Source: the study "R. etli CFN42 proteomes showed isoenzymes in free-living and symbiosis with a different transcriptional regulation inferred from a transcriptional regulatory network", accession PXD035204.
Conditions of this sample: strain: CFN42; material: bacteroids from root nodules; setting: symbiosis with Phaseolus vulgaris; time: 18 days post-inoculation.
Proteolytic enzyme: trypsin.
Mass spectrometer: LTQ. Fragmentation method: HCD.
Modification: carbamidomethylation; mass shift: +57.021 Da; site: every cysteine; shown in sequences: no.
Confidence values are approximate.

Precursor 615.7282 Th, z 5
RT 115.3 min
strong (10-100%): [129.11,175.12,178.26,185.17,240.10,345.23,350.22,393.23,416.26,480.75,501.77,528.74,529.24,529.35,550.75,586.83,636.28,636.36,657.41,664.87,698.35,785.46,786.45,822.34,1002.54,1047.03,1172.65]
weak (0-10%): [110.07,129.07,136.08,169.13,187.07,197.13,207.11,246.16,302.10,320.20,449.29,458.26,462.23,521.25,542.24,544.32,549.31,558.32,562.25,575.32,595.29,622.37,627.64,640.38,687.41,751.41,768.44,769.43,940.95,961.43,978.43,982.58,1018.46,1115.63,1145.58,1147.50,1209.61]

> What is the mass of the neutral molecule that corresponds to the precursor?
3073.605 Da, found by subtracting 1.00728 from the m/z and multiplying the difference by 5.

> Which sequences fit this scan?
VIHVLTHDSIGVGEDGPTHQPVEQLAGLR 95%; or VIHVLTHDSIGVGEDGPTHQPVEQIAGLR 5%
Mass alone cannot separate the I and L versions.

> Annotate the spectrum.
110.07 (Imm-H) | 129.07 (int AG) | 169.13 (int PV-CO) | 175.12 (y1) | 185.17 (a2) | 187.07 (int GE) | 197.13 (int PV) | 302.10 (int GED) | 345.23 (y3) | 350.22 (b3) | 416.26 (y4) | 449.29 (b4) | 458.26 (b8++) | 501.77 (b9++) | 529.35 (y5) | 549.31 (b10-H2O++) | 558.32 (b10++) | 586.83 (b11++) | 636.36 (b12++) | 640.38 (y6-NH3) | 657.41 (y6) | 664.87 (b13++) | 698.35 (b20+++) | 768.44 (y7-H2O) | 769.43 (y7-NH3) | 786.45 (y7) | 982.58 (y9) | 1002.54 (b9) | 1047.03 (b20++) | 1115.63 (b10) | 1172.65 (b11) | 1209.61 (b23++)

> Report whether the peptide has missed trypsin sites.
Zero.

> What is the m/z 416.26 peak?
The signal at m/z 416.26 is annotated y4: the last 4 residues (AGLR), charge 1+.